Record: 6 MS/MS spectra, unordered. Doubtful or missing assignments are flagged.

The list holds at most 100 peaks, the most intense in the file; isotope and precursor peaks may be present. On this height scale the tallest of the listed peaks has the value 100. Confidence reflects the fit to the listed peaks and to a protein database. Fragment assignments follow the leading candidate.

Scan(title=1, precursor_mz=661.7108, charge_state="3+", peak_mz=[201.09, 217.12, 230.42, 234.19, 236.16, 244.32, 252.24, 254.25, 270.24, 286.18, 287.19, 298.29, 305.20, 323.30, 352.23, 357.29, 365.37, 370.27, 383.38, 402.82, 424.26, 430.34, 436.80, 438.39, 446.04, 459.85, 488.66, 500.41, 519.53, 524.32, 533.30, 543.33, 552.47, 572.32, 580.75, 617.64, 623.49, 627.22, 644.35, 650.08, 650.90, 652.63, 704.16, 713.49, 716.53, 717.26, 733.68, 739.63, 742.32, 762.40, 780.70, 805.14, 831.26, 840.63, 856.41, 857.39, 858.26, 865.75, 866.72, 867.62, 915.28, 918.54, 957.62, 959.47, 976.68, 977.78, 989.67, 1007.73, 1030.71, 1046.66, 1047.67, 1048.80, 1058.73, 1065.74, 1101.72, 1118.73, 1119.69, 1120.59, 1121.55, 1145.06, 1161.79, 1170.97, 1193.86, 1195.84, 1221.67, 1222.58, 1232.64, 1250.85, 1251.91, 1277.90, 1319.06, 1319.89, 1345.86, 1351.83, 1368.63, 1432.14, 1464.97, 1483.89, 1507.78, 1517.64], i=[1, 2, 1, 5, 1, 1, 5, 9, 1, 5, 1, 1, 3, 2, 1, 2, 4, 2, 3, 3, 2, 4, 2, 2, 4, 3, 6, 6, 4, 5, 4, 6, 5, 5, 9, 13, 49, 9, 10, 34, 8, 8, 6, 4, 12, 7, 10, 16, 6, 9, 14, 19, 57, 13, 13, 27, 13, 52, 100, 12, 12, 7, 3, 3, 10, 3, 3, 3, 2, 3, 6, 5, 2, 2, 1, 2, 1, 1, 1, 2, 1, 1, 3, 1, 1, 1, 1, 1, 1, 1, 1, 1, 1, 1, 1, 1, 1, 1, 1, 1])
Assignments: 254.25: y2, 383.38: y3, 519.53: y4, 733.68: y6, 976.68: y8, 1047.67: y9, 580.75: y10^2, 780.70: y14^2, 831.26: y15^2, 866.72: y16^2, 623.49: y17^3, 252.24: b2, 323.30: b3, 424.26: b4, 552.47: b5, 1007.73: b10, 865.75: b16^2, 915.28: b17^2, 365.37: y3-H2O, 234.19: b2-H2O, 305.20: b3-H2O, 918.54: b9-H2O, 459.85: b9-H2O^2, 989.67: b10-H2O, 856.41: b16-H2O^2, 716.53: y13^2 or y6-NH3, 857.39: b16-NH3^2 or y16-H2O^2, 977.78: y8+i, 1048.80: y9+i
Suggested sequence: DK(+8.01)ATQLGTIANETIK(+8.01)EVK(+8.01)
Conf.: near certain
Molecular formula: C66[13C]18H147N17[15N]6O30
Source protein: Uncharacterized protein (NWMN_1645, A0A0H3K8U0)
Protein positions: 51-68
Organism: Staphylococcus aureus

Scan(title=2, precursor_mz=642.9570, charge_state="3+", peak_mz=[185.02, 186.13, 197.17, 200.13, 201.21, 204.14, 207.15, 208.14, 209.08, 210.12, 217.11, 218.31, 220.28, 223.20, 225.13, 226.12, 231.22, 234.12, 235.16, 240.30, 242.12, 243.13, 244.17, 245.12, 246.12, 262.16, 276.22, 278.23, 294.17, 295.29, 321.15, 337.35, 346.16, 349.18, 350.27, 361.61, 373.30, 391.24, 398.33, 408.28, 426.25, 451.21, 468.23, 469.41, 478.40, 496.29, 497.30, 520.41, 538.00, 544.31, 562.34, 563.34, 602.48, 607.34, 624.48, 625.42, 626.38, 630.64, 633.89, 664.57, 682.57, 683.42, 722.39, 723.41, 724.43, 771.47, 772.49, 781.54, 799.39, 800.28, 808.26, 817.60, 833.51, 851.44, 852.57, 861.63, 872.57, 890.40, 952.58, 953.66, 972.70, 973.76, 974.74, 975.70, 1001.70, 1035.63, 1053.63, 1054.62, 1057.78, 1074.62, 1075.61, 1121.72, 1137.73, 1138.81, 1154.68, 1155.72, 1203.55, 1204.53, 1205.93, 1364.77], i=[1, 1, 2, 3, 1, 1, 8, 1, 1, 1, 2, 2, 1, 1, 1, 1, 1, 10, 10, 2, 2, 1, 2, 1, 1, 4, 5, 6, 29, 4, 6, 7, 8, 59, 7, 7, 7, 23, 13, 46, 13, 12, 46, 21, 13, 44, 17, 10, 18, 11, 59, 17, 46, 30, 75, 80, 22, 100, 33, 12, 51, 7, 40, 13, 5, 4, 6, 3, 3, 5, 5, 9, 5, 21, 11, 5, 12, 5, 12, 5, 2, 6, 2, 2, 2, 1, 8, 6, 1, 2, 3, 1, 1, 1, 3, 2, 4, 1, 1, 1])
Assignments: 562.34: y5, 722.39: y6, 851.44: y7, 426.25: y7^2, 952.58: y8, 1053.63: y9, 1154.68: y10, 817.60: y14^2, 544.31: b4, 771.47: b6, 872.57: b7, 538.00: b9^2, 1203.55: b10, 602.48: b10^2, 682.57: b11^2, 781.54: b13^2, 861.63: b14^2, 346.16: y3-H2O, 833.51: y7-H2O, 625.42: y11-H2O^2, 478.40: b8-H2O^2, 772.49: b13-H2O^2, 563.34: y5+i, 723.41: y6+i, 852.57: y7+i, 953.66: y8+i, 1054.62: y9+i, 1155.72: y10+i, 1204.53: b10+i
Suggested sequence: YKHDNLTTTEC(+57.02)PTC(+57.02)GK picked at isotope +2
Conf.: near certain
Molecular formula: C79H125N23O29S2
Source protein: DNA topoisomerase 3 (topB, Q99S17)
Protein positions: 590-605
Organism: Staphylococcus aureus

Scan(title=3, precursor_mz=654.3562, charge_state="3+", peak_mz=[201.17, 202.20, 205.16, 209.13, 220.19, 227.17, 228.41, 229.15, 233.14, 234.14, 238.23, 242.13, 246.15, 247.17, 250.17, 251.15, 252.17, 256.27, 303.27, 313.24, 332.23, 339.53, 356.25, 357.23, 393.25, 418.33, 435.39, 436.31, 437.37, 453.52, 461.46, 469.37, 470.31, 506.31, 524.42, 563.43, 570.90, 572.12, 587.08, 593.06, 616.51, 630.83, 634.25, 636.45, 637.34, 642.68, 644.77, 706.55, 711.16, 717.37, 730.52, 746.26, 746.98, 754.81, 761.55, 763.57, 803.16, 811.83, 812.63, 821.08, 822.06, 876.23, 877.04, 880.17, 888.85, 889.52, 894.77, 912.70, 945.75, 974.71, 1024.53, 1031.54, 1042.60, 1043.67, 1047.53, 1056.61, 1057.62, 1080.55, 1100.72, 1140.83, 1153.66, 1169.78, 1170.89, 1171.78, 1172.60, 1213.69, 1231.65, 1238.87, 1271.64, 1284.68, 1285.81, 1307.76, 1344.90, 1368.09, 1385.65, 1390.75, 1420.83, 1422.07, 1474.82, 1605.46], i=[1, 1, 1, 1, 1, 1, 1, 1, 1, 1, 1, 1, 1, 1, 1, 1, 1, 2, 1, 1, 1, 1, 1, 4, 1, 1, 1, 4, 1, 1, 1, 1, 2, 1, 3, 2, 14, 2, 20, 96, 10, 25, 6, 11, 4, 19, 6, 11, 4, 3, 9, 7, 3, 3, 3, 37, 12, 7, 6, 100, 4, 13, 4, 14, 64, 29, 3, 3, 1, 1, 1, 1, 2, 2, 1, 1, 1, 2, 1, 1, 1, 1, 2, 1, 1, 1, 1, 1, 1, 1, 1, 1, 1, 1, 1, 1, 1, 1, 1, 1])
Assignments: 256.27: y2, 357.23: y3, 730.52: y6, 570.90: y9^2, 763.57: y13^2, 821.08: y14^2, 888.85: y15^2, 593.06: y15^3, 630.83: y16^3, 436.31: b4, 616.51: b11^2, 746.26: b13^2, 803.16: b14^2, 880.17: y15-H2O^2, 587.08: y15-H2O^3, 706.55: y12^2 or b7, 437.37: b4+i
Suggested sequence: ALK(+8.01)DNGVDR(+10.01)EDLFITTK(+8.01)
Conf.: near certain
Molecular formula: C66[13C]18H139N15[15N]8O29
Source protein: Aldo/keto reductase family protein (NWMN_0672, A0A0H3K7I4)
Protein positions: 59-75
Organism: Staphylococcus aureus

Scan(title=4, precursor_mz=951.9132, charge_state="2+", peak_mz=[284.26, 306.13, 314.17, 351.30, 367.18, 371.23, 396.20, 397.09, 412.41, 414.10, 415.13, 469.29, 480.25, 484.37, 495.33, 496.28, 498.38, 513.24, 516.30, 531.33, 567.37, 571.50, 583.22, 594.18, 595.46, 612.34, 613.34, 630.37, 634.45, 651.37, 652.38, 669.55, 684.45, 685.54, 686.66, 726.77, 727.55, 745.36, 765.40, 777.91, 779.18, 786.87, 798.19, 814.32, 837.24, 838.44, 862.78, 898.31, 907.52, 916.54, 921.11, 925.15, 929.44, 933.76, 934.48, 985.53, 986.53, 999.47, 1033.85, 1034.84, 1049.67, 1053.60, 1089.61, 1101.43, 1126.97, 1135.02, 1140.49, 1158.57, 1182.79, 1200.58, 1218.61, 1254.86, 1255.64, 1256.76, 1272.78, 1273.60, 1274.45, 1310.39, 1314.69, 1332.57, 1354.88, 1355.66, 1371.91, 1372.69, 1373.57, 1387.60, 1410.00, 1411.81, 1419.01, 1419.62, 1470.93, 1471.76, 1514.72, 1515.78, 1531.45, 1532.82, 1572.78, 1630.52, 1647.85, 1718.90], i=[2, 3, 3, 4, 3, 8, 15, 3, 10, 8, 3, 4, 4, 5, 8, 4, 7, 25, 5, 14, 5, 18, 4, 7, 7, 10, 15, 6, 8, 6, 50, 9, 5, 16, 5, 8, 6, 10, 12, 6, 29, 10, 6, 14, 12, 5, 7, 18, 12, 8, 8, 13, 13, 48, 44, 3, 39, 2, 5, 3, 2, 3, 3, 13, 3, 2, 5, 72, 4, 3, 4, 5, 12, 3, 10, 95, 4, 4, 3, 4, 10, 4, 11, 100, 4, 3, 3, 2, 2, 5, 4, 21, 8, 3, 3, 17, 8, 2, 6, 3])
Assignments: 371.23: y3, 484.37: y4, 571.50: y5, 685.54: y6, 814.32: y7, 929.44: y8, 986.53: y9, 1101.43: y10, 1158.57: y11, 1273.60: y12, 1372.69: y13, 1471.76: y14, 1572.78: y15, 786.87: y15^2, 531.33: b5, 630.37: b6, 745.36: b7, 1089.61: b11, 1218.61: b12, 1332.57: b13, 1419.62: b14, 1532.82: b15, 1647.85: b16, 1718.90: b17, 1140.49: y11-H2O, 1255.64: y12-H2O, 314.17: b3-NH3, 513.24: b5-H2O, 612.34: b6-H2O, 613.34: b6-NH3, 1200.58: b12-H2O, 1314.69: b13-H2O, 1514.72: b15-H2O, 686.66: y6+i, 1256.76: y12-H2O+i, 1274.45: y12+i, 1373.57: y13+i
Suggested sequence: DNTTVVDGDGDENSIDAR(+10.01)
Conf.: near certain
Molecular formula: C67[13C]6H117N19[15N]4O36
Source protein: Chaperonin GroEL (groEL, A6QIM7)
Protein positions: 326-343
Organism: Staphylococcus aureus

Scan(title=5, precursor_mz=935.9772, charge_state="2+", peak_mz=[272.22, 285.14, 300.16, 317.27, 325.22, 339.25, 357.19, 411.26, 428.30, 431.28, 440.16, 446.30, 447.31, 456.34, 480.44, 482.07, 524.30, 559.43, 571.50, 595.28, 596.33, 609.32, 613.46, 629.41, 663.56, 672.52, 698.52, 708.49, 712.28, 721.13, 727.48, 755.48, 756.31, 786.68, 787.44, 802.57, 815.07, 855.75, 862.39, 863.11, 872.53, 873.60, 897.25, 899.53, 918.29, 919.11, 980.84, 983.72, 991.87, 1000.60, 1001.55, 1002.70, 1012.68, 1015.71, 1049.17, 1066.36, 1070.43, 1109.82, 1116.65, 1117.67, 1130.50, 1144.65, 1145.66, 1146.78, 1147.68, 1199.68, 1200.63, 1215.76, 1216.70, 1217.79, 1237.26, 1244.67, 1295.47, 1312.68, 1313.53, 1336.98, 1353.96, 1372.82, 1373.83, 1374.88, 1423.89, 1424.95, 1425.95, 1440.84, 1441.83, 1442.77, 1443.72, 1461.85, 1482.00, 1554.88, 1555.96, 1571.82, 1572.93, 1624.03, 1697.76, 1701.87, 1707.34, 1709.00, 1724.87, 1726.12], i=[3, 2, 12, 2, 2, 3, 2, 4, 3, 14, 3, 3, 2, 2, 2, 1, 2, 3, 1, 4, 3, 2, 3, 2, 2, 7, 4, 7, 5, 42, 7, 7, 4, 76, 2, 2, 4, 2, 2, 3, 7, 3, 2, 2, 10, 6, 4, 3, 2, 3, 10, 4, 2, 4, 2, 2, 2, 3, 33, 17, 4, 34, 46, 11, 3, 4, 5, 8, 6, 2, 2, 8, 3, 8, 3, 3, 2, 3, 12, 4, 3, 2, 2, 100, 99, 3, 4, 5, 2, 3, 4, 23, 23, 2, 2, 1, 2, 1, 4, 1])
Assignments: 317.27: y3, 446.30: y4, 559.43: y5, 672.52: y6, 872.53: y8, 1001.55: y9, 1116.65: y10, 1215.76: y11, 1440.84: y13, 721.13: y13^2, 1571.82: y14, 786.68: y14^2, 300.16: b2, 431.28: b3, 755.48: b6, 1070.43: b9, 1199.68: b10, 1312.68: b11, 1724.87: b15, 428.30: y4-H2O, 1423.89: y13-NH3, 272.22: a2, 727.48: a6, 756.31: b6+i, 873.60: y8+i, 1002.70: y9+i, 1117.67: y10+i, 1216.70: y11+i, 1313.53: b11+i, 1424.95: y13-NH3+i, 1441.83: y13+i, 1572.93: y14+i
Suggested sequence: (+57.02)-LEMPQVDEAELLEGLK
Conf.: likely

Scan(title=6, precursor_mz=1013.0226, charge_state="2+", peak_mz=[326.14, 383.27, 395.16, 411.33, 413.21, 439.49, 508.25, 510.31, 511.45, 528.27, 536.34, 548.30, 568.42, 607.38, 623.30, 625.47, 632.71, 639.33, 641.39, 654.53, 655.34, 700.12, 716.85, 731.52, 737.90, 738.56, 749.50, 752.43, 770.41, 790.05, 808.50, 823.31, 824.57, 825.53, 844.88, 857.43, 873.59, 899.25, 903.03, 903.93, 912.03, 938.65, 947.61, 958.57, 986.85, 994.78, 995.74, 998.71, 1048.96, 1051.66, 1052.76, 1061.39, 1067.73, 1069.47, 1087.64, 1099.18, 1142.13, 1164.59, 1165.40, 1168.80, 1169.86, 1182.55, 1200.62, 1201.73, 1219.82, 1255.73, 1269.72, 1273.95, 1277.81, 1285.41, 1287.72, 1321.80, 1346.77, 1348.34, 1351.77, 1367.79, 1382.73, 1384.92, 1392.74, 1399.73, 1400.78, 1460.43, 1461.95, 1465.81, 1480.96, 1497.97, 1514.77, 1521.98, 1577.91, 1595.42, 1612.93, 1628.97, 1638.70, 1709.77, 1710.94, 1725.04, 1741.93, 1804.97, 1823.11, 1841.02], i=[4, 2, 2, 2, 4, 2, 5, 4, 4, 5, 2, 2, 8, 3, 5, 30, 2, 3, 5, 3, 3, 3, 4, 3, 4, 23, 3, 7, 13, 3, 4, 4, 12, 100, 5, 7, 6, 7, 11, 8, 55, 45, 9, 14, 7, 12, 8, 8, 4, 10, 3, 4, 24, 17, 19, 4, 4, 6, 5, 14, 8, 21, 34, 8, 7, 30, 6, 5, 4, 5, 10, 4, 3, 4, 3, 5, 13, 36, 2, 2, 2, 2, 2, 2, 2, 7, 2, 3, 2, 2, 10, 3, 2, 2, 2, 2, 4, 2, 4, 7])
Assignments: 511.45: y4, 625.47: y5, 738.56: y6, 825.53: y7, 938.65: y8, 1067.73: y9, 1168.80: y10, 1255.73: y11, 1384.92: y12, 1497.97: y13, 749.50: y13^2, 1612.93: y14, 1823.11: y16, 912.03: y16^2, 413.21: b4, 528.27: b5, 641.39: b6, 770.41: b7, 857.43: b8, 958.57: b9, 1087.64: b10, 1200.62: b11, 1287.72: b12, 1400.78: b13, 1514.77: b14, 1628.97: b15, 1741.93: b16, 1841.02: b17, 607.38: y5-H2O, 808.50: y7-NH3, 1367.79: y12-NH3, 1480.96: y13-NH3, 1804.97: y16-H2O, 903.03: y16-H2O^2, 510.31: b5-H2O, 752.43: b7-H2O, 1069.47: b10-H2O, 1182.55: b11-H2O, 1269.72: b12-H2O, 1382.73: b13-H2O, 1169.86: y10+i, 1201.73: b11+i
Suggested sequence: DSPLDIESTEISINNLVR(+10.01)
Conf.: near certain
Molecular formula: C79[13C]6H143N19[15N]4O33
Source protein: DUF4393 domain-containing protein (NWMN_0274, A0A0H3KFS4)
Protein positions: 166-183
Organism: Staphylococcus aureus

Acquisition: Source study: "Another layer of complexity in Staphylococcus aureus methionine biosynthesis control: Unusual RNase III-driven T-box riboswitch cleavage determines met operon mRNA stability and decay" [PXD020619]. Organism(s): Staphylococcus aureus subsp. aureus str. Newman. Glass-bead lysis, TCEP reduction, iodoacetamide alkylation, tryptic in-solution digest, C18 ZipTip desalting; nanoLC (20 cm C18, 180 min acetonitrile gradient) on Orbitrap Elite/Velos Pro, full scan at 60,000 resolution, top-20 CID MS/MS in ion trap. The protease here was trypsin. Fragment tolerance: 0.5 m/z.